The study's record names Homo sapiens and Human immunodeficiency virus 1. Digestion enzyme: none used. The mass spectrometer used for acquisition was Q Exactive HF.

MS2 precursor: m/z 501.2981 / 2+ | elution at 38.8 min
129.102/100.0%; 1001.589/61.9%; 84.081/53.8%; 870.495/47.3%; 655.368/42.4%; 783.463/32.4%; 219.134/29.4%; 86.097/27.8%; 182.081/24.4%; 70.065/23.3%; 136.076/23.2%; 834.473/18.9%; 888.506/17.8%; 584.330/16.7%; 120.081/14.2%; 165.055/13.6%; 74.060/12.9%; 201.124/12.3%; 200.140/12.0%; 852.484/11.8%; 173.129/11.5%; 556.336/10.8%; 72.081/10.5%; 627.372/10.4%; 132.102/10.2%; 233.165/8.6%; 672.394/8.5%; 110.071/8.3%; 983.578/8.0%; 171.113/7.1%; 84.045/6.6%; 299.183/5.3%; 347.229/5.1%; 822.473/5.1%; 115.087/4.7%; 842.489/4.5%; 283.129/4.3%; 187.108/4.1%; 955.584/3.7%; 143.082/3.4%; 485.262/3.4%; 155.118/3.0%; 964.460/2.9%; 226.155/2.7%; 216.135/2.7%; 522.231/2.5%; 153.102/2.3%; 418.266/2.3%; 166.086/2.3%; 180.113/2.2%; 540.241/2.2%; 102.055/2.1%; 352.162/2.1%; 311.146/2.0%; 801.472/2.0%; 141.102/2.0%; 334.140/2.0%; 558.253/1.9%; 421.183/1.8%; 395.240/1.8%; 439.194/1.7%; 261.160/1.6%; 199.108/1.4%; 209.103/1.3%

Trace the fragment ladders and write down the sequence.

The precursor, m/z 501.2981 with charge state 2+, has neutral mass 1000.582 Da.

Starting from water plus a proton (19.018), the y series reads from the C-terminus:
y1 132.102: +113.084 = L/I
y2 219.134: +87.032 = S
y3 347.229: +128.095 = K
y4 418.266: +71.037 = A
Interval from the last y ion to the full peptide (MH+): 583.32 = a stretch that the mass alone does not identify

Reading the b ions from the N-terminus, with a proton (1.007) as the start:
b2 143.082: +142.075 = a mass that would fit A + A
b3 299.183: +156.101 = R
b4 485.262: +186.079 = W
b5 584.330: +99.068 = V
b6 655.368: +71.038 = A
b7 783.463: +128.095 = K
b8 870.495: +87.032 = S
Step from the last b ion to MH+ less water: 113.08 = L/I

Reading, N- to C-terminus: <gap 142.075>RWVAKSL (unresolved stretches are given as masses). Each L may be isoleucine.

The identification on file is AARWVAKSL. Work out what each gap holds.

AA accounts for the 142.075 gap (calc. 142.074).
Total: 1000.582 Da calculated, 1000.582 Da from the precursor.

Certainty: 0.99
Annotated peaks:
imm V	72.081
imm K-17	84.081
imm L/I	86.097
a2	115.087
y1	132.102
b2	143.082
y2-18	201.124
y2	219.134
b3	299.183
y3	347.229
y4	418.266
b4	485.262
a5	556.336
b5	584.330
a6	627.372
b6	655.368
b7	783.463
y7-17	842.489
b8-18	852.484
b8	870.495
p	1001.589